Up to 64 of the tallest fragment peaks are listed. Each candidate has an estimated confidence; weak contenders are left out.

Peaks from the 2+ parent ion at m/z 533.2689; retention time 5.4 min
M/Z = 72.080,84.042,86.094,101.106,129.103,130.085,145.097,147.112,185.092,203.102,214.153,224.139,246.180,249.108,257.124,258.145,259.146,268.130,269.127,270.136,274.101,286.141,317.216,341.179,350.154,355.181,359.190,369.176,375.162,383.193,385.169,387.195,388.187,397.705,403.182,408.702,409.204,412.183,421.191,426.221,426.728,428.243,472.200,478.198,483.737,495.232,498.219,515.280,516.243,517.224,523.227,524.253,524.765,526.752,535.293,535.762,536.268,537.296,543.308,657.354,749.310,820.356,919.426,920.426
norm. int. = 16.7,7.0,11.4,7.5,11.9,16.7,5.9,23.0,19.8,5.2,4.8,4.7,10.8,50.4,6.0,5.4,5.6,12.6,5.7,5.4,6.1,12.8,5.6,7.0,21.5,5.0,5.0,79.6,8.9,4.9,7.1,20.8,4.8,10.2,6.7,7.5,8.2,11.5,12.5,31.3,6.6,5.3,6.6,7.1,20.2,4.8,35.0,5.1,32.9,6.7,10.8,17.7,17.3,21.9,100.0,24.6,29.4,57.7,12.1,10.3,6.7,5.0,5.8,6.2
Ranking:
1) VDGHNPEAVK | 99%
Molecular formula: C45H72N14O16; Cleavages seen: 8 of 9; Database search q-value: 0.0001; Observed mass: 1064.523 Da; Stretches of unproven order: P6-E7
Matched peaks: 426.221 = y8^2; 147.112 = y1; 483.737 = y9^2; 524.765 = precursor-NH3^2; 72.080 = immonium V; 130.085 = y1-NH3; 543.308 = y5; 129.103 = y1-H2O; 412.183 = internal NPEA; 246.180 = y2; 523.227 = b5; 657.354 = y6; 397.705 = y7^2; 375.162 = b7^2; 101.106 = immonium K; 749.310 = b7; 920.426 = b9 isotope; 919.426 = b9; 317.216 = y3; 428.243 = y4-H2O; 820.356 = b8; 495.232 = a5

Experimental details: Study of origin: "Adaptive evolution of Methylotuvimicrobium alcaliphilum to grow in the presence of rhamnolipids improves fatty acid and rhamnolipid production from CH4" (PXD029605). organism=Methylotuvimicrobium alcaliphilum 20Z. Conditions of this sample: material: cells; medium: Pi medium with methane. The proteins were cleaved with trypsin. What were the spectra measured on? 6550 iFunnel Q-TOF LC/MS.